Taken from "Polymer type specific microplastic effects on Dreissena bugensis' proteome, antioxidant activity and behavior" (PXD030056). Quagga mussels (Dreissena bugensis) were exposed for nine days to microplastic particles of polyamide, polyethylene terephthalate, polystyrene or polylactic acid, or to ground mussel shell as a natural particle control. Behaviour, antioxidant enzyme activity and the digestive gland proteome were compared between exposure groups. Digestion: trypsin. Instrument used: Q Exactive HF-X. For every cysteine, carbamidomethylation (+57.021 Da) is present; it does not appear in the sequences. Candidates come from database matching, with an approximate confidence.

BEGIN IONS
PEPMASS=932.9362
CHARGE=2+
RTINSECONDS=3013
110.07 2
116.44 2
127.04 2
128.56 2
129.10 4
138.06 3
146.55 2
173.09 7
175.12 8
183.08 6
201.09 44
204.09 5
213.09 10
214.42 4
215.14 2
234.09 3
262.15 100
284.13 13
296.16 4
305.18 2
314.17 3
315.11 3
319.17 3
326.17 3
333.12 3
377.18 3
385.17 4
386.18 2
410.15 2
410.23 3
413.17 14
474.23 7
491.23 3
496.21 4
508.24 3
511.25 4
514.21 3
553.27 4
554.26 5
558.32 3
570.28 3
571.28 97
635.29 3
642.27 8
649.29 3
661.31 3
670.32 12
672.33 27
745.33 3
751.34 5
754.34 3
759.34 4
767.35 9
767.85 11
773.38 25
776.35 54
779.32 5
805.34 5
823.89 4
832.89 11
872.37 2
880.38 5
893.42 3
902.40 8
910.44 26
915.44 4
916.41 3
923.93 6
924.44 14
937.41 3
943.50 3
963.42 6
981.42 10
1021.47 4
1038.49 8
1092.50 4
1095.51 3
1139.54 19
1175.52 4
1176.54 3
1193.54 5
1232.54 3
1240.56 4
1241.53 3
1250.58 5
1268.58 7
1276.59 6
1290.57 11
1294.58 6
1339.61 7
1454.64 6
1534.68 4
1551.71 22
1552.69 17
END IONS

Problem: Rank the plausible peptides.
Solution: EALPDAETQHTTPPDSR
Conf.: confident

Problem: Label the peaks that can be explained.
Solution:
m/z 175.12: y1
m/z 262.15: y2
m/z 377.18: y3
m/z 474.23: y4
m/z 571.28: y5
m/z 672.33: y6
m/z 773.38: y7
m/z 910.44: y8
m/z 1038.49: y9
m/z 1139.54: y10
m/z 570.28: y10 2+
m/z 1268.58: y11
m/z 1339.61: y12
m/z 670.32: y12 2+
m/z 1454.64: y13
m/z 1551.71: y14
m/z 776.35: y14 2+
m/z 832.89: y15 2+
m/z 201.09: b2
m/z 314.17: b3
m/z 1092.50: b10
m/z 1193.54: b11
m/z 1294.58: b12
m/z 553.27: y5-H2O
m/z 554.26: y5-NH3
m/z 893.42: y8-NH3
m/z 1021.47: y9-NH3
m/z 1250.58: y11-H2O
m/z 661.31: y12-H2O 2+
m/z 1534.68: y14-NH3
m/z 767.35: y14-H2O 2+
m/z 767.85: y14-NH3 2+
m/z 823.89: y15-H2O 2+
m/z 183.08: b2-H2O
m/z 296.16: b3-H2O
m/z 508.24: b5-H2O
m/z 1175.52: b11-H2O
m/z 1276.59: b12-H2O
m/z 173.09: a2
m/z 923.93: precursor-H2O 2+
m/z 924.44: precursor-NH3 2+
m/z 213.09: internal PD
m/z 284.13: internal PDA
m/z 326.17: internal LPD
m/z 413.17: internal PDAE
m/z 514.21: internal PDAET
m/z 642.27: internal PDAETQ
m/z 110.07: imm H